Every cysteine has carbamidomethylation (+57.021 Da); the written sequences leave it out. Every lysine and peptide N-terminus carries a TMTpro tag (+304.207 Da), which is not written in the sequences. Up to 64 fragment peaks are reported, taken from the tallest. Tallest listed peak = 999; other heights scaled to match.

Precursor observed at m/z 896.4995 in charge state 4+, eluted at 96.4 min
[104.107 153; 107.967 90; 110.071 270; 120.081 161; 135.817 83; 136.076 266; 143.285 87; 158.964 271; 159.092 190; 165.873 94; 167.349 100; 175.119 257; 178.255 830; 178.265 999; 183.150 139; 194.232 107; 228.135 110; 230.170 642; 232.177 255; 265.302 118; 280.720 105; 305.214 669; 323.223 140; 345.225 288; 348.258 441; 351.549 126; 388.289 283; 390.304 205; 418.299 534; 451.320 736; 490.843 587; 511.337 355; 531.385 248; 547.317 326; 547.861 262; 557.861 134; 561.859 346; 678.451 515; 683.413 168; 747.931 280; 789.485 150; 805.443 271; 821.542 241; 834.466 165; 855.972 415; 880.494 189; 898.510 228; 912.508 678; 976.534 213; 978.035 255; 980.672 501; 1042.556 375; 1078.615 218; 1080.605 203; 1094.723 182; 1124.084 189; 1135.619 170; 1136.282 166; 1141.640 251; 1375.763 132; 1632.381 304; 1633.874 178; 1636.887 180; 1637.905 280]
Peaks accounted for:
ion	m/z
y1	451.320
b11++	912.508
cleaved tag	305.214
y3++	490.843
y3	980.672
b10++	855.972
b13++	1042.556
b4++	511.337
b5++	561.859
b8++	747.931
b9++	805.443
immonium Y	136.076
y4++	547.861
b12++	978.035
immonium W	159.092
y9++	880.494
b14++	1124.084
y4	1094.723
b7++	683.413
Best hit: NKGITWGEDTLMEYLENPKK (probable)
Error: -6.2 ppm; Intensity explained: 38%; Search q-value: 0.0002; Source protein: Cytochrome c, somatic (Cycs, P62897); Location: 55-74; Organism: Mus musculus; Residues the ladder does not order: N1-I4, W6-G7, L15-E16, P18-K19

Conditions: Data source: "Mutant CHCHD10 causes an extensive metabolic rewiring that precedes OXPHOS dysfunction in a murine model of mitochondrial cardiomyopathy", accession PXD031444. Sample: Mus musculus. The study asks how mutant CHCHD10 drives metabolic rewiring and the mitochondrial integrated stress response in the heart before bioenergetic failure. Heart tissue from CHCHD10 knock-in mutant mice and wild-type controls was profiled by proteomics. The sample: material: heart. The sample was digested using trypsin. Spectra were recorded on Orbitrap Fusion Lumos using HCD fragmentation.